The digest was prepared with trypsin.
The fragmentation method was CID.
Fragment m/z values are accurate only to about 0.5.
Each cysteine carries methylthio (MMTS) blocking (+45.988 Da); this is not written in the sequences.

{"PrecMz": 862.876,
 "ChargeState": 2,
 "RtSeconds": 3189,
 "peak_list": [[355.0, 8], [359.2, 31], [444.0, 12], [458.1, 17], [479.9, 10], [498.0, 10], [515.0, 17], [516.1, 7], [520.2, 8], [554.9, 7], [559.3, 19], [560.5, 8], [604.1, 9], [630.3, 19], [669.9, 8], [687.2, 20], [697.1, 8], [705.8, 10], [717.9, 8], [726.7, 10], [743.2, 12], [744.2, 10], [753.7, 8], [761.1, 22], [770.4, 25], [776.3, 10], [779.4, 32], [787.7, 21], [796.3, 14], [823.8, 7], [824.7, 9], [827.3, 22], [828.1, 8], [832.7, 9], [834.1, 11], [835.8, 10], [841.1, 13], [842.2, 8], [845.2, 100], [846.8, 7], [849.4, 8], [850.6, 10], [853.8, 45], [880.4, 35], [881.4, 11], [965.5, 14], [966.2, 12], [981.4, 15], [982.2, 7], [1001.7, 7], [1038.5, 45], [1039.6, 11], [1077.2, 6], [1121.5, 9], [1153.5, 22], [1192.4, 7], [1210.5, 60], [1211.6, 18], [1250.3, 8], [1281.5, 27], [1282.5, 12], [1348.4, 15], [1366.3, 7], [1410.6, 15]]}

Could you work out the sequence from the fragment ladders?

Given a precursor m/z of 862.876 and a charge of 2+, the neutral mass equals 1723.737 Da.

y ladder, read from the C-terminal end, beginning with water plus a proton (19.018):
y(n) 359.2: +340.2 = a gap, left open
y(n) 458.1: +98.9 = V
y(n) 559.3: +101.2 = T
y(n) 630.3: +71.0 = A
y(n) 779.4: +149.1 = C(+45.99)
y(n) 880.4: +101.0 = T
y(n) 981.4: +101.0 = T
y(n) 1038.5: +57.1 = G
y(n) 1153.5: +115.0 = D
y(n) 1210.5: +57.0 = G
y(n) 1281.5: +71.0 = A
y(n) 1410.6: +129.1 = E
Step from the final y ion to the whole peptide (MH+): 314.1 = a gap that may be K/Q + W (this step gives no order)

b series, N-terminal residue first, counted from a proton (1.007):
b(n) 444.0: +443.0 = a gap, left open
b(n) 515.0: +71.0 = A
b(n) 687.2: +172.2 = a gap that may be A + T, or D + G (this step gives no order)
b(n) 744.2: +57.0 = G
b(n) 845.2: +101.0 = T
b(n) 1366.3: +521.1 = a gap, left open
From the last b ion to the whole peptide (MH+, less water): 340.4 = a gap, left open

That gives [gap 314.1]EAGDGTTCATV[gap 340.2]; these steps do not settle the rest.

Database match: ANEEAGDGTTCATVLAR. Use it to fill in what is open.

ANE weighs 314.123, for the gap of 314.1.
LAR weighs 340.222, for the gap of 340.2.
Its calculated mass is 1723.751 Da, and the precursor gives 1723.737.

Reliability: very likely, 90%
Marked peaks:
y3: 359.2
b4: 444.0
y4: 458.1
b5: 515.0
b5 isotope: 516.1
y5: 559.3
y5 isotope: 560.5
y6: 630.3
b7: 687.2
y14++: 705.8
b8: 744.2
y15++: 770.4
y7: 779.4
b9-H2O or y16++: 827.3
b9: 845.2
parent-H2O++: 853.8
y8: 880.4
y8 isotope: 881.4
y9: 981.4
y10: 1038.5
y10 isotope: 1039.6
b11-H2O: 1077.2
y11: 1153.5
y12-H2O: 1192.4
y12: 1210.5
y12 isotope: 1211.6
y13: 1281.5
y13 isotope: 1282.5
b14-H2O: 1348.4
b14: 1366.3
y14: 1410.6